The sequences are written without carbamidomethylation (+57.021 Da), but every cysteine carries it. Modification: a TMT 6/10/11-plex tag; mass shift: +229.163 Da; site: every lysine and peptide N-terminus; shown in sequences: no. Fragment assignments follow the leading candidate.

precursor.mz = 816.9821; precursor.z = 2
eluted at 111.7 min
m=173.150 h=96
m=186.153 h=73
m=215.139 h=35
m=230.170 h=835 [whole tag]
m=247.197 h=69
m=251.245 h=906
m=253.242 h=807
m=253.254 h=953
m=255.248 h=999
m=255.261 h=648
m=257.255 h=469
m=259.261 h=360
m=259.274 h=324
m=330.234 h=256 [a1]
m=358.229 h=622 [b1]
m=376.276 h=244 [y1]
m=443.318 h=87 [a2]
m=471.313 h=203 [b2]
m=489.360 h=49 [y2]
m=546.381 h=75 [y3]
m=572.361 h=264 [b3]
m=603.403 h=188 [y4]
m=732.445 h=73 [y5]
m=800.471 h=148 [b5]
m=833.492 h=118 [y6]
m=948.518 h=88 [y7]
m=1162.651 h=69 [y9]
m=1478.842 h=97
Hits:
#1 QITIDTEGGLK: 0.99
PTMs: only the fixed ones
Calculated mass: 1631.9500 Da
Mass error: -0.2 ppm
Backbone bonds with an ion: 10 of 10
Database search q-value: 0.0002
From protein: Vitellogenin domain-containing protein (MGAL_10B068583, A0A8B6DJL7)
Protein positions: 1413-1423
Protein's organism: Mytilus galloprovincialis

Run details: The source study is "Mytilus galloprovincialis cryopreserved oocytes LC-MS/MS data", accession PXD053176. Sample origin: Mytilus galloprovincialis. Conditions of this sample: material: oocytes; multiplexed conditions: seawater control, DMSO 1.5 M, ethylene glycol 1.5 M, each cryoprotectant with flash freezing or monitored slow freezing; fraction: 3. The peptides result from digestion with trypsin. MS/MS acquired on LTQ Orbitrap Elite.